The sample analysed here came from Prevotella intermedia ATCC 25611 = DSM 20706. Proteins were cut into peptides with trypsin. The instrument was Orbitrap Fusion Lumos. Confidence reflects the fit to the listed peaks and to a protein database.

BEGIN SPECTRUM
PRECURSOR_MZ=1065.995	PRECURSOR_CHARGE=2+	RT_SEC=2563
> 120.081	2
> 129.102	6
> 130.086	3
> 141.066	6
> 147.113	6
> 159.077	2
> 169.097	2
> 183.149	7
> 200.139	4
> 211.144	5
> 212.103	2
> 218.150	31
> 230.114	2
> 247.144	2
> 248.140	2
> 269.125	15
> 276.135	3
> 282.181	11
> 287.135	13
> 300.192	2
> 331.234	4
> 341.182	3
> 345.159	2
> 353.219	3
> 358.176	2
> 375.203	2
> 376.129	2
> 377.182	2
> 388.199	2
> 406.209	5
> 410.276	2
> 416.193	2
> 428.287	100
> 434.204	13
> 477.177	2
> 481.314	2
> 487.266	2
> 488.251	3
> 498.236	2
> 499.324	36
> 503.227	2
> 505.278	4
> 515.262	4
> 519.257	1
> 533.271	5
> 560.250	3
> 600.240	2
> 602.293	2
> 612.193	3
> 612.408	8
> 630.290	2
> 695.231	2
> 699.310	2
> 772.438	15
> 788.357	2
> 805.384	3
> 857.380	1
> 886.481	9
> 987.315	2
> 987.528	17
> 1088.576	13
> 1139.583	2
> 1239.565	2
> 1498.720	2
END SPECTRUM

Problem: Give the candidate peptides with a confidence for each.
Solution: GTQFVSNASC[+47.9847]TTNC[+57.0215]LAPIAK (prob. 90%)

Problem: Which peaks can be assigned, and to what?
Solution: 120.081 (immonium F), 129.102 (y(1)-H2O), 130.086 (y(1)-NH3), 141.066 (b(2)-H2O), 147.113 (y(1)), 159.077 (b(2)), 169.097 (int AP), 183.149 (int PI-CO), 200.139 (y(2)-H2O), 211.144 (int PI), 212.103 (int TQ-H2O), 218.150 (y(2)), 230.114 (int TQ), 247.144 (int FV), 248.140 (int QF-CO), 269.125 (b(3)-H2O), 276.135 (int QF), 282.181 (int LAP), 287.135 (b(3)), 331.234 (y(3)), 345.159 (int C[+57.0215]LA), 353.219 (int APIA), 375.203 (int QFV), 376.129 (int TNC[+57.0215]), 377.182 (int TQF), 406.209 (a(4)), 410.276 (y(4)-H2O), 416.193 (b(4)-H2O), 428.287 (y(4)), 434.204 (b(4)), 477.177 (int TTNC[+57.0215]), 499.324 (y(5)), 505.278 (a(5)), 515.262 (b(5)-H2O), 533.271 (b(5)), 602.293 (b(6)-H2O), 612.408 (y(6)), 772.438 (y(7)), 788.357 (b(8)-NH3), 805.384 (b(8)), 886.481 (y(8)), 987.528 (y(9)), 1088.576 (y(10)), 1239.565 (y(11))

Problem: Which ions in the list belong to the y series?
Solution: y1, y2, y3, y4, y5, y6, y7, y8, y9, y10 and y11.